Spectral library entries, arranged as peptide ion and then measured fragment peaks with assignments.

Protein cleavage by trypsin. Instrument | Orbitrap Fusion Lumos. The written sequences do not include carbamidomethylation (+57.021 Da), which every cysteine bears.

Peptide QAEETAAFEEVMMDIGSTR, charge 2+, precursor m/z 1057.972
BEGIN PEAKS
101.071 | 5 <a1>
102.055 | 11 <E immonium>
120.080 | 4 <F immonium>
154.097 | 8
155.081 | 15 <internal TA-H2O>
172.107 | 17 <a2>
173.091 | 4 <internal TA>
175.119 | 17 <y1>
178.214 | 4
182.092 | 19 <b2-H2O>
183.076 | 11 <b2-NH3>
200.103 | 19 <b2>
201.086 | 10 <internal AE>
213.086 | 7
241.081 | 14 <internal EE-H2O>
259.092 | 14 <internal EE>
284.124 | 10
311.135 | 13 <b3-H2O>
312.118 | 23 <b3-NH3>
324.117 | 13
329.145 | 14 <b3>
342.127 | 15
355.160 | 4
363.199 | 5 <y3>
395.155 | 5
403.191 | 4 <y4-NH3>
412.180 | 6
413.167 | 9
420.221 | 31 <y4>
440.171 | 21 <b4-H2O>
458.186 | 5 <b4>
484.203 | 9
501.228 | 4
502.216 | 6
506.187 | 5
523.214 | 7
524.198 | 33
533.212 | 4
533.304 | 100 <y5>
541.228 | 8 <b5-H2O>
542.212 | 14 <b5-NH3>
559.232 | 4 <b5>
568.239 | 4
595.233 | 26
612.258 | 19 <b6-H2O>
630.290 | 7
648.330 | 18 <y6>
683.300 | 8 <b7-H2O>
684.286 | 13 <b7-NH3>
779.369 | 22 <y7>
910.409 | 51 <y8>
1009.475 | 43 <y9>
1138.514 | 48 <y10>
1249.566 | 8 <y11-H2O>
1267.568 | 62 <y11>
1414.627 | 93 <y12>
1485.669 | 61 <y13>
1487.646 | 13
1556.697 | 19 <y14>
1557.712 | 22 <y14 isotope>
1657.755 | 19 <y15>
1659.744 | 4
1786.790 | 7 <y16>
2097.942 | 9
END PEAKS
Confidence in the match: near certain, 99%

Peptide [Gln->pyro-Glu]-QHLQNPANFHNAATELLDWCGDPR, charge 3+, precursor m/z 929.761
BEGIN PEAKS
110.071 | 7 <H immonium>
159.092 | 1 <W immonium>
175.119 | 7 <y1>
193.097 | 1
221.103 | 14 <a2>
242.150 | 2 <internal LQ>
249.098 | 42 <b2>
252.108 | 1 <internal HN>
254.159 | 2 <y2-H2O>
255.143 | 4 <y2-NH3>
272.171 | 100 <y2>
283.140 | 2 <internal NPA>
284.124 | 1
285.135 | 1 <internal FH>
333.086 | 2 <internal CGD>
334.186 | 2 <a3>
362.182 | 19 <b3>
369.184 | 1 <y3-H2O>
379.208 | 5 <internal HLQ>
399.175 | 1 <internal NFH>
459.257 | 1
462.245 | 3 <a4>
490.240 | 13 <b4>
522.253 | 1
539.269 | 1
544.249 | 1
559.258 | 3
567.263 | 3 <internal PANFH>
569.272 | 1
576.288 | 1 <a5>
584.261 | 2
587.254 | 3 <b5-NH3>
604.283 | 14 <b5>
655.283 | 1
664.284 | 2
671.327 | 1
678.318 | 2 <b12^2+>
681.310 | 4 <y11^2+>
752.344 | 3 <y13^2+>
755.345 | 2 <b7-NH3>
772.372 | 1 <b7>
790.325 | 11 <y6>
820.367 | 2 <b15-NH3^2+>
823.373 | 1
869.387 | 1 <b8-NH3>
886.414 | 2 <b8>
887.405 | 1
905.354 | 5 <y7>
906.371 | 3
1018.439 | 7 <y8>
1033.482 | 2 <b9>
1131.516 | 3 <y9>
1150.003 | 1
1260.538 | 2
1284.582 | 3 <b11>
1361.613 | 2 <y11>
1362.628 | 2 <y11 isotope>
1426.664 | 3 <b13>
1432.619 | 2
1484.527 | 1
1503.656 | 1
1504.692 | 2
1617.719 | 2 <y14>
1656.739 | 3 <b15>
END PEAKS
Confidence in the match: near certain, 99%

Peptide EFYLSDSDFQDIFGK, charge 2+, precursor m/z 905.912
BEGIN PEAKS
120.081 | 19 <F immonium>
129.102 | 6 <y1-H2O>
130.086 | 3 <y1-NH3>
136.076 | 100 <Y immonium>
147.113 | 6 <y1>
178.191 | 3
186.091 | 3
186.123 | 4 <y2-H2O>
201.123 | 5 <internal LS>
203.066 | 5 <internal SD>
204.134 | 24 <y2>
231.113 | 20
244.093 | 6 <internal QD>
249.123 | 71 <a2>
249.159 | 21 <internal YL-CO>
259.107 | 20 <b2-H2O>
276.134 | 5 <internal FQ>
277.118 | 77 <b2>
277.153 | 9 <internal YL>
283.144 | 7
311.142 | 4
318.094 | 4 <internal DSD>
350.133 | 3 <internal SDF>
351.202 | 44 <y3>
357.177 | 4 <internal QDI>
364.192 | 3
374.134 | 2
387.114 | 5
391.160 | 14 <internal DFQ>
394.174 | 9
405.124 | 8 <internal SDSD>
422.170 | 17 <b3-H2O>
440.181 | 19 <b3>
464.285 | 16 <y4>
465.163 | 4 <internal DSDF>
478.196 | 4 <internal SDFQ>
506.187 | 8 <internal DFQD>
518.208 | 4
524.198 | 3
534.182 | 4
552.194 | 7
579.314 | 20 <y5>
593.219 | 10
619.269 | 3
662.244 | 4
680.251 | 5
690.348 | 6 <y6-NH3>
706.303 | 3
707.377 | 8 <y6>
708.247 | 7
777.264 | 7
793.329 | 4
795.278 | 15
821.330 | 3
854.442 | 17 <y7>
890.347 | 7
908.363 | 11
969.470 | 7 <y8>
1037.428 | 3
1056.498 | 16 <y9>
1171.528 | 14 <y10>
1240.547 | 5 <y11-H2O>
1258.557 | 49 <y11>
1371.636 | 15 <y12>
END PEAKS
Confidence in the match: near certain, 99%